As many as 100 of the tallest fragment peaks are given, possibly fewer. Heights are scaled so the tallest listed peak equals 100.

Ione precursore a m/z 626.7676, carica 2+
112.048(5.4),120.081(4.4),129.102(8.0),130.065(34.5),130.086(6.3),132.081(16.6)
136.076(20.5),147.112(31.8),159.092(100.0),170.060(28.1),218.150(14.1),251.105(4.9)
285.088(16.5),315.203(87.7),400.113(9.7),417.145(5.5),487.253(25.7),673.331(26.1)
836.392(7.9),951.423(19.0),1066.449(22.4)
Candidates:
1. WDDYWGDPAK, 99%
Formula: C59H73N13O18 | Monoisotopic mass: 1251.5197 Da | Share of listed intensity explained: 76% | Bonds covered: 8 of 9 | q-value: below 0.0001 | Residues the ladder does not order: G6-D7
Annotated peaks: 129.102 [y1-H2O]; 130.086 [y1-NH3]; 136.076 [imm Y]; 147.112 [y1]; 159.092 [imm W]; 218.150 [y2]; 315.203 [y3]; 417.145 [b3]; 487.253 [y5]; 673.331 [y6]; 836.392 [y7]; 951.423 [y8]; 1066.449 [y9]

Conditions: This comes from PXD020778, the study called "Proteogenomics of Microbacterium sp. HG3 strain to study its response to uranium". Sample species: Microbacterium sp. Experimental condition: strain: HG3. The digestion used trypsin. Run on Q Exactive HF.